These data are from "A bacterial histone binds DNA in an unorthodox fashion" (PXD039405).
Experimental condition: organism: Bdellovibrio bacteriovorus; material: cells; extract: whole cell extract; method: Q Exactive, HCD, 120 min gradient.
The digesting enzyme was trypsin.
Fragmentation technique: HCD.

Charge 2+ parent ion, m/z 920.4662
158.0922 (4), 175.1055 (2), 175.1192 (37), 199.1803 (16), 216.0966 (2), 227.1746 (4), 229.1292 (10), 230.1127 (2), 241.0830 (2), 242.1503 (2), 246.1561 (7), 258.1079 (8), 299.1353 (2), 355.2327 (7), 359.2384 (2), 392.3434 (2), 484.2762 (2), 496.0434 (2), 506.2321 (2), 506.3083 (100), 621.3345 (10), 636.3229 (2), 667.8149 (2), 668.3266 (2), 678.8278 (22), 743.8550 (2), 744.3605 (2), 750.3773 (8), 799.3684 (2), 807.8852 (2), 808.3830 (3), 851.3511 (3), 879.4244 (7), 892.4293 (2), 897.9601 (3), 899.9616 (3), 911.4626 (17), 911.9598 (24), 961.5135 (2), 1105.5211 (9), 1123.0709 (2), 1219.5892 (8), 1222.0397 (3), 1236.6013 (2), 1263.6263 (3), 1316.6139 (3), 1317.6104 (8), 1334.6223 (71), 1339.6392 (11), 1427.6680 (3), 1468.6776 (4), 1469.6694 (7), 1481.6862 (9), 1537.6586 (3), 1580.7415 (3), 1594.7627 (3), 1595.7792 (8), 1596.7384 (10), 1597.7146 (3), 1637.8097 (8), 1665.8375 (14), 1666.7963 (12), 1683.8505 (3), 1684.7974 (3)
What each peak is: 175.12 y1 +R | 246.16 y2 +A | 359.24 y3 +I | 506.31 y4 +F | 621.33 y5 +D | 750.38 y6 +E | 879.42 y7 +E | 678.83 y11++ | 227.17 b2 +LL | 355.23 b3 +Q | 484.28 b4 +E | 961.51 b8 | 1219.59 b10 +EE | 1334.62 b11 +D | 667.81 b11++ | 1481.69 b12 +F | 1594.76 b13 +I | 158.09 y1-NH3 | 229.13 y2-NH3 | 1105.52 y9-NH3 | 1339.64 y11-NH3 | 1468.68 y12-NH3 | 1596.74 y13-NH3 | 1316.61 b11-H2O | 1317.61 b11-NH3 | 199.18 a2 | 911.46 parent-H2O++ | 911.96 parent-NH3++ | 230.11 int QE-CO | 242.15 int LQ | 258.11 int QE
Candidate: LLQESFSREEDFIAR 50%; or LIQESFSREEDFIAR 50%
I/L variants: identical fragment masses.
Observed mass: 1838.918 Da